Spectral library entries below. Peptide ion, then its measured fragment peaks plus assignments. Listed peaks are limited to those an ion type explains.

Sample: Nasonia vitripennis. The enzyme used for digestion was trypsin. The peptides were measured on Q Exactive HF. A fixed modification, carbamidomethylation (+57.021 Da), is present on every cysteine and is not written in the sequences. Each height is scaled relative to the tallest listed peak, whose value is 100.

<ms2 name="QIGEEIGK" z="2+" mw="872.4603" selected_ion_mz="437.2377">
<ms2>
  <peak mz="84.045" intensity="11" ann="imm E-18"/>
  <peak mz="84.081" intensity="29" ann="imm K-17"/>
  <peak mz="86.097" intensity="50" ann="imm L/I"/>
  <peak mz="101.071" intensity="10" ann="a1"/>
  <peak mz="101.108" intensity="2" ann="imm K"/>
  <peak mz="102.055" intensity="12" ann="imm E"/>
  <peak mz="129.102" intensity="43" ann="y1-18"/>
  <peak mz="130.086" intensity="15" ann="y1-17"/>
  <peak mz="147.113" intensity="31" ann="y1"/>
  <peak mz="159.076" intensity="6" ann="int(GE-28)"/>
  <peak mz="186.123" intensity="11" ann="y2-18"/>
  <peak mz="187.071" intensity="27" ann="int(GE)"/>
  <peak mz="187.108" intensity="2" ann="y2-17"/>
  <peak mz="204.134" intensity="58" ann="y2"/>
  <peak mz="214.155" intensity="31" ann="a2"/>
  <peak mz="224.139" intensity="10" ann="b2-18"/>
  <peak mz="225.123" intensity="14" ann="b2-17"/>
  <peak mz="242.149" intensity="7" ann="b2"/>
  <peak mz="259.091" intensity="2" ann="int(EE)"/>
  <peak mz="298.104" intensity="4" ann="int(GEE-18)"/>
  <peak mz="307.660" intensity="2" ann="y6-18^2"/>
  <peak mz="316.113" intensity="18" ann="int(GEE)"/>
  <peak mz="317.219" intensity="18" ann="y3"/>
  <peak mz="410.204" intensity="5" ann="b4-18"/>
  <peak mz="411.190" intensity="2" ann="b4-17"/>
  <peak mz="428.232" intensity="100" ann="parent-18^2"/>
  <peak mz="446.261" intensity="21" ann="y4"/>
  <peak mz="539.244" intensity="15" ann="b5-18"/>
  <peak mz="614.311" intensity="2" ann="y6-18"/>
  <peak mz="632.325" intensity="46" ann="y6"/>
  <peak mz="652.330" intensity="4" ann="b6-18"/>
  <peak mz="709.349" intensity="2" ann="b7-18"/>
</ms2>
</ms2>
Est. probability: 0.99

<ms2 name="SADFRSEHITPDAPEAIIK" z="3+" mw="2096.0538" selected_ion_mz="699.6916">
<ms2>
  <peak mz="147.112" intensity="20" ann="y1"/>
  <peak mz="159.076" intensity="5" ann="b2"/>
  <peak mz="187.144" intensity="4" ann="y3^2"/>
  <peak mz="213.086" intensity="8" ann="int(PD)"/>
  <peak mz="215.138" intensity="7" ann="int(IT)"/>
  <peak mz="227.101" intensity="6" ann="int(PE)"/>
  <peak mz="260.196" intensity="16" ann="y2"/>
  <peak mz="274.103" intensity="3" ann="b3"/>
  <peak mz="284.125" intensity="8" ann="int(PDA)"/>
  <peak mz="298.138" intensity="12" ann="int(APE)"/>
  <peak mz="373.282" intensity="4" ann="y3"/>
  <peak mz="411.223" intensity="8" ann="int(PEAI)"/>
  <peak mz="444.319" intensity="8" ann="y4"/>
  <peak mz="456.698" intensity="5" ann="b8-18^2"/>
  <peak mz="465.705" intensity="97" ann="b8^2"/>
  <peak mz="477.268" intensity="31" ann="y9^2"/>
  <peak mz="510.218" intensity="3" ann="int(PDAPE)"/>
  <peak mz="522.248" intensity="25" ann="b9^2"/>
  <peak mz="527.795" intensity="9" ann="y10^2"/>
  <peak mz="563.765" intensity="18" ann="b10-18^2"/>
  <peak mz="572.771" intensity="41" ann="b10^2"/>
  <peak mz="581.251" intensity="14" ann="int(PDAPEA)"/>
  <peak mz="670.414" intensity="26" ann="y6"/>
  <peak mz="678.811" intensity="6" ann="b12^2"/>
  <peak mz="693.687" intensity="7" ann="parent-18^3"/>
  <peak mz="714.325" intensity="14" ann="b13^2"/>
  <peak mz="741.449" intensity="28" ann="y7"/>
  <peak mz="793.344" intensity="28" ann="b7"/>
  <peak mz="827.375" intensity="14" ann="b15^2"/>
  <peak mz="853.886" intensity="5" ann="b16-18^2"/>
  <peak mz="856.477" intensity="16" ann="y8"/>
  <peak mz="862.894" intensity="25" ann="b16^2"/>
  <peak mz="919.439" intensity="6" ann="b17^2"/>
  <peak mz="930.403" intensity="64" ann="b8"/>
  <peak mz="953.527" intensity="100" ann="y9"/>
  <peak mz="1015.491" intensity="8" ann="a9"/>
  <peak mz="1043.491" intensity="16" ann="b9"/>
  <peak mz="1054.574" intensity="38" ann="y10"/>
  <peak mz="1126.519" intensity="12" ann="b10-18"/>
  <peak mz="1144.536" intensity="17" ann="b10"/>
  <peak mz="1167.655" intensity="5" ann="y11"/>
</ms2>
</ms2>
Est. probability: 0.99

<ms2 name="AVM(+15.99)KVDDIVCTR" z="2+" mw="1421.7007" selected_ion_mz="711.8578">
<ms2>
  <peak mz="143.118" intensity="25" ann="a2"/>
  <peak mz="171.113" intensity="30" ann="b2"/>
  <peak mz="175.119" intensity="13" ann="y1"/>
  <peak mz="247.109" intensity="2" ann="int(VM(+15.99))"/>
  <peak mz="254.149" intensity="6" ann="b3-64"/>
  <peak mz="276.137" intensity="36" ann="int(M(+15.99)K)"/>
  <peak mz="276.166" intensity="5" ann="y2"/>
  <peak mz="318.148" intensity="40" ann="b3"/>
  <peak mz="375.206" intensity="12" ann="int(VM(+15.99)K)"/>
  <peak mz="382.245" intensity="7" ann="b4-64"/>
  <peak mz="419.172" intensity="5" ann="y3-17"/>
  <peak mz="436.196" intensity="19" ann="y3"/>
  <peak mz="446.240" intensity="8" ann="b4"/>
  <peak mz="481.311" intensity="16" ann="b5-64"/>
  <peak mz="527.299" intensity="5" ann="b5-18"/>
  <peak mz="535.263" intensity="23" ann="y4"/>
  <peak mz="544.776" intensity="2" ann="y9-17^2"/>
  <peak mz="545.313" intensity="19" ann="b5"/>
  <peak mz="553.287" intensity="20" ann="y9^2"/>
  <peak mz="594.806" intensity="29" ann="y10-64^2"/>
  <peak mz="596.335" intensity="2" ann="b6-64"/>
  <peak mz="626.804" intensity="47" ann="y10^2"/>
  <peak mz="644.335" intensity="5" ann="y11-64^2"/>
  <peak mz="648.351" intensity="34" ann="y5"/>
  <peak mz="660.335" intensity="5" ann="b6"/>
  <peak mz="676.333" intensity="8" ann="y11^2"/>
  <peak mz="679.857" intensity="92" ann="parent-64^2"/>
  <peak mz="702.845" intensity="4" ann="parent-18^2"/>
  <peak mz="763.376" intensity="31" ann="y6"/>
  <peak mz="775.368" intensity="3" ann="b7"/>
  <peak mz="878.402" intensity="100" ann="y7"/>
  <peak mz="977.469" intensity="94" ann="y8"/>
  <peak mz="1105.564" intensity="46" ann="y9"/>
  <peak mz="1188.598" intensity="13" ann="y10-64"/>
  <peak mz="1252.595" intensity="9" ann="y10"/>
</ms2>
</ms2>
Est. probability: 0.99

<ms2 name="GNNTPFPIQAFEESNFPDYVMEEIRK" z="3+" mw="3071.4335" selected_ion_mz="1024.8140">
<ms2>
  <peak mz="216.097" intensity="19" ann="int(NT)"/>
  <peak mz="217.133" intensity="14" ann="int(PF-28)"/>
  <peak mz="245.128" intensity="15" ann="int(PF)"/>
  <peak mz="269.087" intensity="14" ann="b3-17"/>
  <peak mz="286.113" intensity="15" ann="b3"/>
  <peak mz="303.213" intensity="9" ann="y2"/>
  <peak mz="339.201" intensity="20" ann="int(PIQ)"/>
  <peak mz="359.166" intensity="9" ann="a4"/>
  <peak mz="369.150" intensity="13" ann="b4-18"/>
  <peak mz="370.132" intensity="20" ann="b4-17"/>
  <peak mz="387.161" intensity="40" ann="b4"/>
  <peak mz="410.236" intensity="9" ann="int(PIQA)"/>
  <peak mz="545.339" intensity="9" ann="y4"/>
  <peak mz="613.267" intensity="10" ann="b6-18"/>
  <peak mz="640.318" intensity="21" ann="y10^2"/>
  <peak mz="674.386" intensity="15" ann="y5"/>
  <peak mz="805.420" intensity="31" ann="y6"/>
  <peak mz="904.489" intensity="14" ann="y7"/>
  <peak mz="1067.552" intensity="26" ann="y8"/>
  <peak mz="1116.520" intensity="10" ann="y18^2"/>
  <peak mz="1182.578" intensity="18" ann="y9"/>
  <peak mz="1213.081" intensity="11" ann="y20-17^2"/>
  <peak mz="1221.589" intensity="68" ann="y20^2"/>
  <peak mz="1261.611" intensity="11" ann="y10-18"/>
  <peak mz="1279.631" intensity="100" ann="y10"/>
  <peak mz="1295.120" intensity="15" ann="y21^2"/>
  <peak mz="1335.129" intensity="15" ann="y22-17^2"/>
  <peak mz="1343.638" intensity="100" ann="y22^2"/>
  <peak mz="1394.156" intensity="9" ann="y23^2"/>
  <peak mz="1426.699" intensity="17" ann="y11"/>
  <peak mz="1540.750" intensity="12" ann="y12"/>
  <peak mz="1627.775" intensity="19" ann="y13"/>
  <peak mz="1756.828" intensity="13" ann="y14"/>
  <peak mz="1885.880" intensity="12" ann="y15"/>
  <peak mz="2032.948" intensity="11" ann="y16"/>
  <peak mz="2103.991" intensity="11" ann="y17"/>
</ms2>
</ms2>
Est. probability: 0.99